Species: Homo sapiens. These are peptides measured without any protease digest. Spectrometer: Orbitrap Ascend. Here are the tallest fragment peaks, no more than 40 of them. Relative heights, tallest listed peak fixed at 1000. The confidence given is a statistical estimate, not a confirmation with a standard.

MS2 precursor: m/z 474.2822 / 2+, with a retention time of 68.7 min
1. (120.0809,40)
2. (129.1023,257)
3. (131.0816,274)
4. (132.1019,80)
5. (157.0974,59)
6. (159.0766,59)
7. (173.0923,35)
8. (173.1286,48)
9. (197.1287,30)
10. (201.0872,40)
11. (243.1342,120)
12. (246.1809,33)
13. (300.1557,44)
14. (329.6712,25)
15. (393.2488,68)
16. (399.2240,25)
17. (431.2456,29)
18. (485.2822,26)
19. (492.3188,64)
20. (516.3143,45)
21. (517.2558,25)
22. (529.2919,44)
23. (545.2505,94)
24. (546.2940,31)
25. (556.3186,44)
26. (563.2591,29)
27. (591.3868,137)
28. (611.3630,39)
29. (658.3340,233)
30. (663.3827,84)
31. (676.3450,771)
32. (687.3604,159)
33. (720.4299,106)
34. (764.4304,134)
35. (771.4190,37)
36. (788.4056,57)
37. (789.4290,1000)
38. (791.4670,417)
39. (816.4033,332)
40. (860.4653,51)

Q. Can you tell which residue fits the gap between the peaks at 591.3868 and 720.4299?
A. Taking the difference yields 129.0431, in agreement with glutamate (E), residue mass 129.0426.

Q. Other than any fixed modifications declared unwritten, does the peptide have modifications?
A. None.

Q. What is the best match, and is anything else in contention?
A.
1) GVAEVVFVK: confident

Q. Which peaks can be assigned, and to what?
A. y7 at 791.4670 | a2 at 129.1023 | y5 at 591.3868 | y6 at 720.4299 | y3 at 393.2488 | y4 at 492.3188 | b2 at 157.0974 | VAE internal at 300.1557 | immonium F at 120.0809 | y2 at 246.1809 | VAEV internal at 399.2240

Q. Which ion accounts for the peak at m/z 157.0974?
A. The ion observed at m/z 157.0974 is b2. It represents the first 2 residues (GV), charge 1+.

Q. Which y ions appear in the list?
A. y2, y3, y4, y5, y6 and y7.

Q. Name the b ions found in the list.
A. b2.

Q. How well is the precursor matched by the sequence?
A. The error is +1.1 ppm, given a calculated m/z of 474.2817.